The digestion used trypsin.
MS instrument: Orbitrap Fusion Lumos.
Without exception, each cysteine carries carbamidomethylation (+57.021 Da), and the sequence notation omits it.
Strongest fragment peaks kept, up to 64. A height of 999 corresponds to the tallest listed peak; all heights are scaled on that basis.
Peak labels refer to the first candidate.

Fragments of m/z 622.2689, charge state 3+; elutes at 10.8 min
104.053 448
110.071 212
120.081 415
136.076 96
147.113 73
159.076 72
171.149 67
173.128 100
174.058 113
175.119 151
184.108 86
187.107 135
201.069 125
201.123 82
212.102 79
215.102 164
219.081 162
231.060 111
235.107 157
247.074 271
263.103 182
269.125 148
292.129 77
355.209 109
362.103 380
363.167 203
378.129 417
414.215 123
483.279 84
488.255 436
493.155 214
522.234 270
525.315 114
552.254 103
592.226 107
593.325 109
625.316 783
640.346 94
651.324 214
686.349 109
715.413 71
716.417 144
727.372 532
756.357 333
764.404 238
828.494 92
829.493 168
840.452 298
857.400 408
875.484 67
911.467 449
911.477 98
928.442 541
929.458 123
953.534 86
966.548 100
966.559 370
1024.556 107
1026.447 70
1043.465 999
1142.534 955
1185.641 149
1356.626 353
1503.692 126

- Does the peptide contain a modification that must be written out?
  Negative.

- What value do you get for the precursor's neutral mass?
  1863.785 Da, which is the difference m/z − 1.00728 multiplied by 3.

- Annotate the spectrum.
  175.119 [y1]; 488.255 [y5]; 625.316 [y6]; 756.357 [y7]; 857.400 [y8]; 928.442 [y9]; 1043.465 [y10]; 522.234 [y10++]; 1142.534 [y11]; 1356.626 [y13]; 1503.692 [y14]; 247.074 [b2]; 362.103 [b3]; 414.215 [y4-NH3]; 1026.447 [y10-NH3]; 219.081 [a2]; 187.107 [int. DV-CO]; 215.102 [int. DV]; 231.060 [int. DD]; 235.107 [int. DF-CO]; 263.103 [int. DF]; 378.129 [int. DDF]; 493.155 [int. DDFD]; 104.053 [imm. M]; 110.071 [imm. H]; 120.081 [imm. F]

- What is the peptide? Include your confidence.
  MDDFDVVDATMHGNAAR, 0.99

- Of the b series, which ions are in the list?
  b2 and b3.